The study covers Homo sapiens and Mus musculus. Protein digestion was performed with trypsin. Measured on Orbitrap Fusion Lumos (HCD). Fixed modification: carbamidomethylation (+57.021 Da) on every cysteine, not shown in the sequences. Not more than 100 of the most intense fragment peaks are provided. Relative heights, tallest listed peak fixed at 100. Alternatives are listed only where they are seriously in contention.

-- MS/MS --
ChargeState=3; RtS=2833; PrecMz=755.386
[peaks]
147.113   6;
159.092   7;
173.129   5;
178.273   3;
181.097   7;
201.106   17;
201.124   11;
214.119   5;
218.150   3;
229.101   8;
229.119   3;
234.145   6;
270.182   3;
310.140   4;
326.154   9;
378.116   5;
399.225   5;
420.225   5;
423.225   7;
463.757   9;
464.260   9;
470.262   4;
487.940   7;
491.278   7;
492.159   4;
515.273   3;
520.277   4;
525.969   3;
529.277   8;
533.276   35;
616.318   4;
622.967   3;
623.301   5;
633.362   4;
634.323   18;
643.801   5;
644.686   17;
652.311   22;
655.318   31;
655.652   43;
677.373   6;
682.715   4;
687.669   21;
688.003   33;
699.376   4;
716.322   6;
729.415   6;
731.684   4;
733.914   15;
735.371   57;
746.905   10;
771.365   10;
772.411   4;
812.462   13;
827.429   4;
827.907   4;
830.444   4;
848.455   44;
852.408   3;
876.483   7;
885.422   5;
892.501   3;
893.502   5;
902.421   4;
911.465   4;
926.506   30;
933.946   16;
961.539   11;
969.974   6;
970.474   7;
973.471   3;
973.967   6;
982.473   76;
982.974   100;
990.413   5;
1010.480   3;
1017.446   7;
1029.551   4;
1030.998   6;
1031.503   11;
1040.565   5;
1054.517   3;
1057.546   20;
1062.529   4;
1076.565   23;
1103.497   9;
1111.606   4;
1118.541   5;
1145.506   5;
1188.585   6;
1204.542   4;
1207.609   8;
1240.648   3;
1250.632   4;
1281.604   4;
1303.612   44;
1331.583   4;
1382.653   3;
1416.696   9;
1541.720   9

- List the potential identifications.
  VTLNRDINMMDILTTPSMAK
How sure: 99%

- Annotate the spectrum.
  147.113 -> y1, 218.150 -> y2, 533.276 -> y5, 634.323 -> y6, 735.371 -> y7, 848.455 -> y8, 961.539 -> y9, 1076.565 -> y10, 1207.609 -> y11, 201.124 -> b2, 699.376 -> b6, 812.462 -> b7, 926.506 -> b8, 463.757 -> b8++, 1057.546 -> b9, 529.277 -> b9++, 1188.585 -> b10, 1303.612 -> b11, 652.311 -> b11++, 1416.696 -> b12, 616.318 -> y6-H2O, 830.444 -> y8-H2O, 520.277 -> b9-H2O++, 643.801 -> b11-NH3++, 173.129 -> a2, 1029.551 -> a9, 378.116 -> MMD internal, 492.159 -> NMMD internal, 464.260 -> b8++ isotope

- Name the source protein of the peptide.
  Serine/threonine-protein kinase greatwall (MASTL, Q96GX5, Homo sapiens), residues 180 to 199.

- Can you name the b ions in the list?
  b2, b6, b7, b8, b9, b10, b11 and b12.

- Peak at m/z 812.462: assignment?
  It is b7 at m/z 812.462: the first 7 residues (VTLNRDI), charge 1+.

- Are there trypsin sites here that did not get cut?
  1: after R5.